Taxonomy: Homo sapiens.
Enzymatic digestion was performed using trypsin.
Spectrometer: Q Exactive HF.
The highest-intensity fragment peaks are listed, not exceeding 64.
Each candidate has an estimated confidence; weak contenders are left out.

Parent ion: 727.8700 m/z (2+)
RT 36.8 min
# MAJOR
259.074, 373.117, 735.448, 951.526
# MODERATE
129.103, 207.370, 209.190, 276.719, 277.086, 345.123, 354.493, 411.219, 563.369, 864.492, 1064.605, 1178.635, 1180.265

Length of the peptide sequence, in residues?
12 residues.

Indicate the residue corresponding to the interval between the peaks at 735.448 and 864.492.
That is a gap of 129.044, so it matches glutamate (E) (residue mass 129.043).

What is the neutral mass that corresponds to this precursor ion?
Applying (m/z − 1.00728) × 2 yields 1453.725 Da.

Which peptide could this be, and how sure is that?
EM[Oxidation]NLSETAFIRK
Certainty: very high

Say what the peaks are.
y1-H2O	129.103
b2-H2O	259.074
b2	277.086
b3-H2O	373.117
y4	563.369
y6	735.448
y7	864.492
y8	951.526
y9	1064.605
y10	1178.635

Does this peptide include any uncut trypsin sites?
The chain stayed uncut after R11, which makes 1.

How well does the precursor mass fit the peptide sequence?
Computed m/z 727.8690, giving +1.3 ppm error.

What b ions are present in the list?
b2.